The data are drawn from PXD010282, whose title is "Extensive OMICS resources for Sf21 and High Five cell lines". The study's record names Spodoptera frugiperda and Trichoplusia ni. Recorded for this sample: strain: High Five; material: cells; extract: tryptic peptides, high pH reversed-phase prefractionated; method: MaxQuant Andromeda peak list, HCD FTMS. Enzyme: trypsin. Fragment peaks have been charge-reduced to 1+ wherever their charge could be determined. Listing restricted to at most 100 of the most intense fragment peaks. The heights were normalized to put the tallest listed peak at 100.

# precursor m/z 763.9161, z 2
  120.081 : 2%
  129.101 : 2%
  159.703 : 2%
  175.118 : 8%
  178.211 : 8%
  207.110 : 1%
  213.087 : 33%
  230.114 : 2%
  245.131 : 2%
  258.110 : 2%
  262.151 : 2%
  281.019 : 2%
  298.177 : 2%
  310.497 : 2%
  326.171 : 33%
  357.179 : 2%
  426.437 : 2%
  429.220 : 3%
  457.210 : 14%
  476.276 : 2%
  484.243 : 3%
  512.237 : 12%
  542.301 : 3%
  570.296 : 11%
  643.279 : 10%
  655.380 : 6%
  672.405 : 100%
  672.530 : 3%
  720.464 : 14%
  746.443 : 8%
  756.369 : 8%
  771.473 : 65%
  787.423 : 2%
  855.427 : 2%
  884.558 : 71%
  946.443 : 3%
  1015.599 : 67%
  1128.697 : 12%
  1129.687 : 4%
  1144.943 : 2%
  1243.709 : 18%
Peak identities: 175.118 = y1 +R | 262.151 = y2 +S | 672.405 = y6 | 771.473 = y7 +V | 884.558 = y8 +L | 1015.599 = y9 +M | 1128.697 = y10 +L | 1243.709 = y11 +D | 512.237 = b5 | 643.279 = b6 +M | 756.369 = b7 +L | 855.427 = b8 +V | 655.380 = y6-NH3 | 484.243 = a5 | 213.087 = DP internal | 245.131 = LM internal | 298.177 = VPT internal | 326.171 = PDL internal | 457.210 = PDLM internal | 570.296 = PDLML internal
Candidate sequences:
- ADPDLMLVPTLVSR [0.99]
Formula: C67H115N17O21S | Theoretical neutral mass: 1525.8174 Da | Precursor mass error: +0.2 ppm | Bond coverage: 8 of 13 | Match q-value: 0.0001 | Observed mass: 1525.818 Da | Order not shown by the fragments: A1-P3, P9-V12